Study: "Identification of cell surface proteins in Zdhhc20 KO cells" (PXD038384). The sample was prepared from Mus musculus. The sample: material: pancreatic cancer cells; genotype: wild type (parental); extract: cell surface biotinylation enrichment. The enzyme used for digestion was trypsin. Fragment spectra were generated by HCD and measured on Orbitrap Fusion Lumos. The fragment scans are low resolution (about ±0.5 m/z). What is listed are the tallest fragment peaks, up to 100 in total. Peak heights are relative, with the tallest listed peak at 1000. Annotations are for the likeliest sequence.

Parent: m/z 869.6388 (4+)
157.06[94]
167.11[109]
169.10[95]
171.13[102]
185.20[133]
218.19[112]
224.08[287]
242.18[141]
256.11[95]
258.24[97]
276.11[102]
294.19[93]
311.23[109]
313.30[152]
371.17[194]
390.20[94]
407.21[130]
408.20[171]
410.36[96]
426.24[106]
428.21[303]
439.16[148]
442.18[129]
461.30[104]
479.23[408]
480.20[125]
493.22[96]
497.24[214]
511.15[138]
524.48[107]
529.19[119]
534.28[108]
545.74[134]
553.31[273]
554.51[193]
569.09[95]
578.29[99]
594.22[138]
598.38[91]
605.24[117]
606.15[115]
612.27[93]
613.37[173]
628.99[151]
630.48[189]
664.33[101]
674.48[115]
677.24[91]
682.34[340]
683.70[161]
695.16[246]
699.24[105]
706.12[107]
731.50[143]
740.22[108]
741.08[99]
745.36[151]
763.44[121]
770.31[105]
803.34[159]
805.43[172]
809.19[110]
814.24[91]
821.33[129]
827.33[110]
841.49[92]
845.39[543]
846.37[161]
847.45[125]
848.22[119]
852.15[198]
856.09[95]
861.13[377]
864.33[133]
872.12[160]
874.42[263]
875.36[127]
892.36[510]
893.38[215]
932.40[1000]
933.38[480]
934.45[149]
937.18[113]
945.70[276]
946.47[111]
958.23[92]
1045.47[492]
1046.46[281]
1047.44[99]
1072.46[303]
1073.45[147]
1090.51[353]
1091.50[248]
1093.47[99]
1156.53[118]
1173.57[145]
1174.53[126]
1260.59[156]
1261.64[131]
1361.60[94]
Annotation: y2 +EK (276.11) | y3 +Y (439.16) | y4 +N (553.31) | y5 +E (682.34) | y6 +Y (845.39) | y7 +S (932.40) | y8 +L (1045.47) | y9 +Q (1173.57) | y10 +S (1260.59) | y11 +T (1361.60) | y17^2 (945.70) | b2 +AP (169.10) | b5 +ASD (442.18) | b6 +Y (605.24) | b8 +GT (763.44) | b9 +E (892.36) | b11 +PT (1090.51) | y5-18 (664.33) | y6-18 (827.33) | y9-17 (1156.53) | b8-18 (745.36) | b9-18 (874.42) | b11-18 (1072.46) | y6 M+1 (846.37) | b9-18 M+1 (875.36) | b9 M+1 (893.38) | y7 M+1 (933.38) | y8 M+1 (1046.46) | b11-18 M+1 (1073.45) | b11 M+1 (1091.50) | y9 M+1 (1174.53) | y10 M+1 (1261.64)
Putative peptide: APASDYGTEPTPSGPSAPGGTDTTSQLSYENYEK
Certainty: firm, 99%
Next best: none in contention
Modifications: none | Calculated monoisotopic mass: 3474.5223 Da | Matched intensity: 45% | Bonds covered: 17 of 33 | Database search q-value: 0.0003 | Taxon: Mus musculus | Stretches of unproven order: A1-P2, A3-D5, G7-T8, P10-T11, P12-A17, P18-T23, E33-K34